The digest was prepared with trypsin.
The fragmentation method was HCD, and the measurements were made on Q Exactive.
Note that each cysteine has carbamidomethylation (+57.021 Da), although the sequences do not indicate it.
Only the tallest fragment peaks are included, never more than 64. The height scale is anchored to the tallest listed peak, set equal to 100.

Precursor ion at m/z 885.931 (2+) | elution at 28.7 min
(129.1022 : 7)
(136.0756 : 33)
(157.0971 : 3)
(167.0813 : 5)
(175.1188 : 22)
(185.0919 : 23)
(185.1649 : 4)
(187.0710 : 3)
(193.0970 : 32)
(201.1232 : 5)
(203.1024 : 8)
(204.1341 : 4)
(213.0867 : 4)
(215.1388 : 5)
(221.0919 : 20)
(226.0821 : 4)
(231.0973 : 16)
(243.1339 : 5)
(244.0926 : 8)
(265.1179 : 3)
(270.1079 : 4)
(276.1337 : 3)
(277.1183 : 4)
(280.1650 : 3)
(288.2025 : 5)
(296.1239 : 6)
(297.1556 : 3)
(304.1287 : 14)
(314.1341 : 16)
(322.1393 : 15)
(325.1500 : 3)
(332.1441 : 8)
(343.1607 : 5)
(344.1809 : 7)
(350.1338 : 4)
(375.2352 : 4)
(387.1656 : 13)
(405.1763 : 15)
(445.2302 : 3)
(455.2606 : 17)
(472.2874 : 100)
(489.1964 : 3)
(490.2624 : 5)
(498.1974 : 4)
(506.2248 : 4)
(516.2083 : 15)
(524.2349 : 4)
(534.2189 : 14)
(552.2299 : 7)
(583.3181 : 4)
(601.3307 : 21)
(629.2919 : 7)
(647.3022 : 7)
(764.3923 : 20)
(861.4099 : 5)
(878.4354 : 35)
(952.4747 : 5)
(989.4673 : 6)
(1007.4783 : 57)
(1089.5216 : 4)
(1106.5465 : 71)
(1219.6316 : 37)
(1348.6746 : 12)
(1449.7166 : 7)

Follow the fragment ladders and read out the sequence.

The precursor appears at m/z 885.931 with charge 2+; its neutral mass is 1769.847 Da.

y series, reading in from the C-terminus, initial value water plus a proton (19.018):
y1 175.1188: +156.1010 = R
y2 288.2025: +113.0837 = L/I
y3 375.2352: +87.0327 = S
y4 472.2874: +97.0522 = P
y5 601.3307: +129.0433 = E
y7 878.4354: +277.1047 = a gap (could be N + Y, in either order)
y9 1106.5465: +228.1111 = a gap (could be D + L/I, or E + V, or M + P, in either order)
y10 1219.6316: +113.0851 = L/I
y11 1348.6746: +129.0430 = E
y12 1449.7166: +101.0420 = T
Difference between MH+ and the last y ion: 321.14 = an unread stretch

Starting from a proton (1.007), the b series reads from the N-terminus:
b2 221.0919: +220.0846 = a gap (could be G + Y, in either order)
b3 322.1393: +101.0474 = T
b5 552.2299: +230.0906 = a gap (could be E + T, or M + V, in either order)

Sequence with mass gaps: [220.0846 Da]TTEL[228.1111 Da][277.1047 Da]EPSLR. Mass does not tell L from I, so L stands for either.

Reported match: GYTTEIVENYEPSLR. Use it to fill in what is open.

220.0846 Da is GY, whose residues add up to 220.085.
228.1111 Da is VE, whose residues add up to 228.111.
277.1047 Da is NY, whose residues add up to 277.106.
Its calculated mass is 1769.847 Da, and the precursor gives 1769.847.

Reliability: 0.99
Fragment assignments:
- 136.08: immonium Y
- 157.10: PS-CO internal
- 167.08: PS-H2O internal
- 175.12: y1
- 185.09: PS internal
- 193.10: a2
- 201.12: SL internal
- 203.10: TT internal
- 213.09: TE-H2O internal
- 215.14: EI-CO internal
- 221.09: b2
- 226.08: EN-H2O internal
- 231.10: TE internal
- 243.13: EI internal
- 244.09: EN internal
- 265.12: YT internal
- 288.20: y2
- 296.12: EPS-H2O internal
- 304.13: b3-H2O
- 314.13: EPS internal
- 322.14: b3
- 325.15: VEN-H2O internal
- 332.14: TTE internal
- 343.16: VEN internal
- 344.18: TEI internal
- 375.24: y3
- 405.18: b4-H2O
- 445.23: TTEI internal
- 455.26: y4-NH3
- 472.29: y4
- 506.22: VENY internal
- 524.23: a5
- 534.22: b5-H2O
- 552.23: b5
- 583.32: y5-H2O
- 601.33: y5
- 647.30: b6-H2O
- 861.41: y7-NH3
- 878.44: y7
- 1089.52: y9-NH3
- 1106.55: y9
- 1219.63: y10
- 1348.67: y11
- 1449.72: y12